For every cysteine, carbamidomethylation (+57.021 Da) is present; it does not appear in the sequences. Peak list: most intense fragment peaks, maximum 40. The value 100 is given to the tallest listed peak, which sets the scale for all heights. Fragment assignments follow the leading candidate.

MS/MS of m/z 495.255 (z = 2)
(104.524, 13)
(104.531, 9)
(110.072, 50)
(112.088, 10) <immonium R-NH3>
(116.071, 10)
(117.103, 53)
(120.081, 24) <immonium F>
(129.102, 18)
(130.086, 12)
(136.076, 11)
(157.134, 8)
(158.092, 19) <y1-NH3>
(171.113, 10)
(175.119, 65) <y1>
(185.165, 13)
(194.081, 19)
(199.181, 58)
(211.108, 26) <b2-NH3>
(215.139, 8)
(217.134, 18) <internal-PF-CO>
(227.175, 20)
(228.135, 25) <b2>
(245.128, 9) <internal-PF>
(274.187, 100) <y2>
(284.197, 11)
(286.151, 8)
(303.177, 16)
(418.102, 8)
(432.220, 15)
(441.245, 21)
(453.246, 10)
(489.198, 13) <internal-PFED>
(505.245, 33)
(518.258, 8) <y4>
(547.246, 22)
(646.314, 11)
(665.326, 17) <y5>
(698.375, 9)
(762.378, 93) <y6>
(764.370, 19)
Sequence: VQPFEDVR (confidence 99%)
PTMs: none; Elemental formula: C44H68N12O14; Monoisotopic mass: 988.4978 Da; Intensity explained: 46%; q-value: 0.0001; Protein match: Coproporphyrinogen-III oxidase (hemN, A0ABR4RCJ9); Residues the ladder does not order: V1-Q2, E5-D6
Likely interfering peptide: TTIHPTAIVDEGAR (3+, m/z 494.26): 303.177 -> y3; 432.220 -> y4; 453.246 -> b4; 547.246 -> y5; 646.314 -> y6

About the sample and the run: The sample is from Bordetella bronchiseptica. Experimental condition: material: cells; medium: Stainer-Scholte medium. The protease here was trypsin. Data were collected on Q Exactive.